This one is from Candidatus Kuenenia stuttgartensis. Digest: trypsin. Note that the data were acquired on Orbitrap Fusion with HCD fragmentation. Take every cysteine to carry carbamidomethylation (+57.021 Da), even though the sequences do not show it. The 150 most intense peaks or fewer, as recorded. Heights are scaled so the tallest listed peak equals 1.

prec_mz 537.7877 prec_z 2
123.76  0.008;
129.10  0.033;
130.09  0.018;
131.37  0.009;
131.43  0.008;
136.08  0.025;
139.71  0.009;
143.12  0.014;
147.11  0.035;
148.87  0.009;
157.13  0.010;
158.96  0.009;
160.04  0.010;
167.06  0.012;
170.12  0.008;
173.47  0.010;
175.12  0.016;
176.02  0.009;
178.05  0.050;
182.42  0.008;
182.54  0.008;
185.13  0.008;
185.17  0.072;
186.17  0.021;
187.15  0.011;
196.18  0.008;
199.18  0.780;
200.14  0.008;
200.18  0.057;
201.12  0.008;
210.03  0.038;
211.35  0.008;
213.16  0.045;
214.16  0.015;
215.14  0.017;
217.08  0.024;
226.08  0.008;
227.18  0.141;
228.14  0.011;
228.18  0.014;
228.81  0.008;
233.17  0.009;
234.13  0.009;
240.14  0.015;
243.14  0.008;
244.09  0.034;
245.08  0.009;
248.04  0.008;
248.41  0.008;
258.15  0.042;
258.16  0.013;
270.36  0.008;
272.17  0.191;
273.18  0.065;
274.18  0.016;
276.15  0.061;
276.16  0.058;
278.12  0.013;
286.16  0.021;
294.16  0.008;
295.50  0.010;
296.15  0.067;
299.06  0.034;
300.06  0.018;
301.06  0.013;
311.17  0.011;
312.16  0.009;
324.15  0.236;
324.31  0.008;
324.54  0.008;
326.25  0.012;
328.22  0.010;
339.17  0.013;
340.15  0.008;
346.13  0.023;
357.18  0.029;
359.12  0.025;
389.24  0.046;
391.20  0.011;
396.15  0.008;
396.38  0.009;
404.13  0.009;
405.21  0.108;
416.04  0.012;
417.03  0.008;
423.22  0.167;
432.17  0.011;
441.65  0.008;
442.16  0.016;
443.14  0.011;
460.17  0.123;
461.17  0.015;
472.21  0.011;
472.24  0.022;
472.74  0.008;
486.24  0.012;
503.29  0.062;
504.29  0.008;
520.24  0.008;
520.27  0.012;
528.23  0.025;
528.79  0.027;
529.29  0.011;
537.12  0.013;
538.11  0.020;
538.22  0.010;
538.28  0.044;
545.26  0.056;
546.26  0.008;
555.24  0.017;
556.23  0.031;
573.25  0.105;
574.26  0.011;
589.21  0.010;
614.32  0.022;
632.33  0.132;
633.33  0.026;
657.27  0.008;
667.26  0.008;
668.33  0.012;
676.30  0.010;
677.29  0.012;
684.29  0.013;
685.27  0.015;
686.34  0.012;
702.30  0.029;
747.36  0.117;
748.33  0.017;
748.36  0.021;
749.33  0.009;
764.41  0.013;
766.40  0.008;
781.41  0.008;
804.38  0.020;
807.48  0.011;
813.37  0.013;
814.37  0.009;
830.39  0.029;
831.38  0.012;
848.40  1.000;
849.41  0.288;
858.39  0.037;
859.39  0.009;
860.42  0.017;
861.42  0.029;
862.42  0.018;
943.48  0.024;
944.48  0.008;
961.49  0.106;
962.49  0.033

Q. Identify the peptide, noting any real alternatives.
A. LITDENIEK, almost certain

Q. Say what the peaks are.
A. 129.10 y1-H2O | 130.09 y1-NH3 | 147.11 y1 | 187.15 int. IT-CO | 199.18 a2 | 200.14 int. NI-CO | 200.18 a2 M+1 | 215.14 int. IT | 217.08 int. TD | 226.08 int. EN-H2O | 227.18 b2 | 228.14 int. NI | 228.18 b2 M+1 | 243.14 int. IE | 244.09 int. EN | 245.08 int. DE | 258.15 y2-H2O | 276.16 y2 | 328.22 b3 | 339.17 int. ENI-H2O | 346.13 int. TDE | 357.18 int. ENI | 359.12 int. DEN | 389.24 y3 | 460.17 int. TDEN | 461.17 int. TDEN M+1 | 472.21 int. DENI | 472.24 y8-H2O 2+ | 472.74 y8-H2O 2+ M+1 | 503.29 y4 | 504.29 y4 M+1 | 528.79 prec-H2O 2+ | 529.29 prec-H2O 2+ M+1 | 614.32 y5-H2O | 632.33 y5 | 633.33 y5 M+1 | 668.33 b6-H2O | 686.34 b6 | 747.36 y6 | 748.36 y6 M+1 | 781.41 b7-H2O | 830.39 y7-H2O | 831.38 y7-NH3 | 848.40 y7 | 849.41 y7 M+1 | 943.48 y8-H2O | 944.48 y8-H2O M+1 | 961.49 y8 | 962.49 y8 M+1

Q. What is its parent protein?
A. 3-dehydroquinate synthase (aroB, Q1PVR9, Kuenenia stuttgartiensis), residues 40 to 48.